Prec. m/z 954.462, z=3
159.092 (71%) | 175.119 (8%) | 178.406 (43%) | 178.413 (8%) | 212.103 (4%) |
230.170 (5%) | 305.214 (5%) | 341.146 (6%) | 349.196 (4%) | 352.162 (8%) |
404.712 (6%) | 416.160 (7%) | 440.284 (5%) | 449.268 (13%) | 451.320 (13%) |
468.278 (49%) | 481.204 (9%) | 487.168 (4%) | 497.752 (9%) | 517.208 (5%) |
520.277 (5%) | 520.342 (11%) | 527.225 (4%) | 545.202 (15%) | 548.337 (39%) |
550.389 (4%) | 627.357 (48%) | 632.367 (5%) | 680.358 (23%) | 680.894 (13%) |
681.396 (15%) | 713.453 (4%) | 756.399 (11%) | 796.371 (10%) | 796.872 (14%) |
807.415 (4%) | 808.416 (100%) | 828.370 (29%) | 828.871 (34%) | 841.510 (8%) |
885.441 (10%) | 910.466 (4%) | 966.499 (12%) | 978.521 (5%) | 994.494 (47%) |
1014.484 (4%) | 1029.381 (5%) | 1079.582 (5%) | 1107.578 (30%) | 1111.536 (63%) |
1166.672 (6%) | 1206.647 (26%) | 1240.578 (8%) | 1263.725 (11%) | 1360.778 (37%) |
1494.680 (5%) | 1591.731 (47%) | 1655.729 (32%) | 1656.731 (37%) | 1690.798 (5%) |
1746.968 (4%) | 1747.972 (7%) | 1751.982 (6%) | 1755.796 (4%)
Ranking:
1. [TMTpro]-YPDQWIVPGGGM[Oxidation]EPEEEPGGAAVR (confidence 0.99)
Modified residues: a TMTpro tag on the N-terminus and oxidation on M12
Chemical formula: C120[13C]7H190N30[15N]2O41S
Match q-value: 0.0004
Order not shown by the fragments: P2-D3, P8-M12, P18-V23
Assignments: y1 +R 175.119; y7 627.357; y8 +E 756.399; y9 +E 885.441; y10 +E 1014.484; y11 +P 1111.536; y12 +E 1240.578; y17 1655.729; y17^2 828.370; b1 +[TMTpro]-Y 468.278; b3 +PD 680.358; b4 +Q 808.416; b5 +W 994.494; b6 +I 1107.578; b7 +V 1206.647; y16-64 1494.680; y17-64 1591.731; y17-64^2 796.371; y18-64 1690.798; a1 440.284; a5 966.499; a6 1079.582; int PGG 212.103; int PDQ 341.146; int PGGGM[Oxidation] 416.160; int PDQW 527.225; int PGGGM[Oxidation]E 545.202; imm W 159.092; intact tag 305.214; y17-64^2+i 796.872; y17^2+i 828.871; y17+i 1656.731

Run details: Taxon: Homo sapiens. Sample conditions: strain: HCT116; material: cell lysate; extract: soluble fraction after 48-58 °C heat gradient; multiplexed treatments: water control, O-acetyl-ADP-ribose, ADP-ribose, nicotinamide, NAD, AMP (1 mM each). Digest: trypsin. Recorded with HCD fragmentation (instrument: Orbitrap Fusion Lumos).